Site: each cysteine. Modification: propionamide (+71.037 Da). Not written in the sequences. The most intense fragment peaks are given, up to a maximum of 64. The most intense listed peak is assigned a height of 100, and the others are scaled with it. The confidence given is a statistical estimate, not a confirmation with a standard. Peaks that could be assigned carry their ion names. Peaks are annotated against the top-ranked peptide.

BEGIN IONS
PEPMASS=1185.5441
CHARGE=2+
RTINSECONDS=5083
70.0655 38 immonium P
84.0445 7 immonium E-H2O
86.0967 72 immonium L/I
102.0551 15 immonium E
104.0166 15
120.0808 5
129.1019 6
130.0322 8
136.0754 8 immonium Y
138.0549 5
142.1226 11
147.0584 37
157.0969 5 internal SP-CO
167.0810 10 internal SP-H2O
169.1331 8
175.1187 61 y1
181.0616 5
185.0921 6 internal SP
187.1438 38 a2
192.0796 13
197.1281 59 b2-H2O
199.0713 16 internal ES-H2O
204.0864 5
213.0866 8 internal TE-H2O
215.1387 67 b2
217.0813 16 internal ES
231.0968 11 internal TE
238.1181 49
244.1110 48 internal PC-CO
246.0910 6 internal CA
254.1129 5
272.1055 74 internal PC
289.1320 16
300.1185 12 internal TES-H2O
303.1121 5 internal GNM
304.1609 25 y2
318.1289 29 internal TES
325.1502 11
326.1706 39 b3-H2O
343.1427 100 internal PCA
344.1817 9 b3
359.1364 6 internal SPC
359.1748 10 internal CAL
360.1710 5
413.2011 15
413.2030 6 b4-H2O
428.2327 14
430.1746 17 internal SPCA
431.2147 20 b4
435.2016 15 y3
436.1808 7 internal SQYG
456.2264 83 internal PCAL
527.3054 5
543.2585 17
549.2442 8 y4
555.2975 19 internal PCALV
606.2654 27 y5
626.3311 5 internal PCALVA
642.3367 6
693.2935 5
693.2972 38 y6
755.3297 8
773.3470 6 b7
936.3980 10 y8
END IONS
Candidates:
  LTESPCALVASQYGWSGNMER - 0.99
Bond coverage: 11 of 20
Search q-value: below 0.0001
From protein: Endoplasmin (HSP90B1, P14625)
Location: 640-660
Taxon: Homo sapiens
Measured neutral mass: 2369.074 Da

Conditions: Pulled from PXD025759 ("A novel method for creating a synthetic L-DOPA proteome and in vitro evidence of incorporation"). Organism(s): Homo sapiens. Sample details: strain: SH-SY5Y; material: cell lysate tryptic digest (pooled, untreated cells); treatment: none (unconverted control digest); dose: none. Digestion protease: trypsin. The instrument used was Q Exactive.